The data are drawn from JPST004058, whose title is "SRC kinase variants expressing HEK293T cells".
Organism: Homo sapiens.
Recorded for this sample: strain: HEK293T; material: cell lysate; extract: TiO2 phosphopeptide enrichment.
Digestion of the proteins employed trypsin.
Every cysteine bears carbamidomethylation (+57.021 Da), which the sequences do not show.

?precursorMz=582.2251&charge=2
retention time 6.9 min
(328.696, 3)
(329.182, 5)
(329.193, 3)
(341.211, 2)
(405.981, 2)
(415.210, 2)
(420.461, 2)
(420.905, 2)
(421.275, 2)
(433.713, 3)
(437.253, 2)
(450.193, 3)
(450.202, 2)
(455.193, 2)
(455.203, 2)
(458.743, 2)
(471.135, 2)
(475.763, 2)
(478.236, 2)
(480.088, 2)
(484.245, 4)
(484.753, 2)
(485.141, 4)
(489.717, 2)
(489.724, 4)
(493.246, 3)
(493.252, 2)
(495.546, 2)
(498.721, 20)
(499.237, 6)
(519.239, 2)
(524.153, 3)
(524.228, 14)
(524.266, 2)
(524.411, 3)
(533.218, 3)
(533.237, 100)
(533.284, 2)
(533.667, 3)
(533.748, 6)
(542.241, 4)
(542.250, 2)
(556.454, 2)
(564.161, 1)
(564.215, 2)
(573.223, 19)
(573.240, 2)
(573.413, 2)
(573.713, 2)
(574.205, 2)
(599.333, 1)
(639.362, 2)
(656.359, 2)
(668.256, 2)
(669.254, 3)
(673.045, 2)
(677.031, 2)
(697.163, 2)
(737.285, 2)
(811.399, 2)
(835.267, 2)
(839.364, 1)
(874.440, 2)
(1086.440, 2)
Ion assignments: [(533.237, "precursor-98^2"), (498.721, "y9^2"), (573.223, "precursor-18^2"), (329.193, "y3"), (524.153, "b5-98"), (737.285, "b7-98"), (450.202, "y8^2"), (573.713, "precursor-17^2"), (480.088, "a3"), (668.256, "int PY(ph)GGGR"), (656.359, "y7"), (835.267, "b7"), (599.333, "y6")]
Candidate peptides: {"S(ph)PY(ph)GGGRPGR": 0.99}
Modified residues: phosphorylation on S1 and phosphorylation on Y3 | Monoisotopic mass: 1162.4322 Da | Precursor error: +3.0 ppm | Matched intensity: 54% | Bonds covered: 5 of 9 | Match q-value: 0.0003 | Protein: Small ribosomal subunit protein uS4 (RPS9, P46781) | Location: 163-172 | Taxon: Homo sapiens | Precursor neutral mass: 1162.436 Da